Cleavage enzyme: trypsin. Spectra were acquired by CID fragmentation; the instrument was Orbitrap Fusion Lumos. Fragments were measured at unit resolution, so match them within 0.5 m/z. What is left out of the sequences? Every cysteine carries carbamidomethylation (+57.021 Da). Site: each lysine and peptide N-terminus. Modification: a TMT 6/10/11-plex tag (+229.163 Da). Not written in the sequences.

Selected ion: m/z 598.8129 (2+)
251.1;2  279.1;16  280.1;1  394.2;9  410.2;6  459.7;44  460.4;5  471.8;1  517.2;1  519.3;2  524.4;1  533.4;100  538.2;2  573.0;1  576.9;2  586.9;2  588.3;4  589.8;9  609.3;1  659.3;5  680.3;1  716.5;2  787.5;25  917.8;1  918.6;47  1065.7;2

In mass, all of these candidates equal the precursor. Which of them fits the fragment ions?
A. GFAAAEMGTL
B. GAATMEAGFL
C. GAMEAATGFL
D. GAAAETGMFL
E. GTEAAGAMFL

Answer: E
How many b and y ions match? 1 for A, 3 for B, 3 for C, 5 for D and 12 for E.

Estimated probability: 0.99
Interpreted peaks: y2 at 279.1; y3 at 410.2; y5 at 538.2; b4 at 588.3; b5 at 659.3; b6 at 716.5; b7 at 787.5; b8 at 918.6; p-H2O++ at 589.8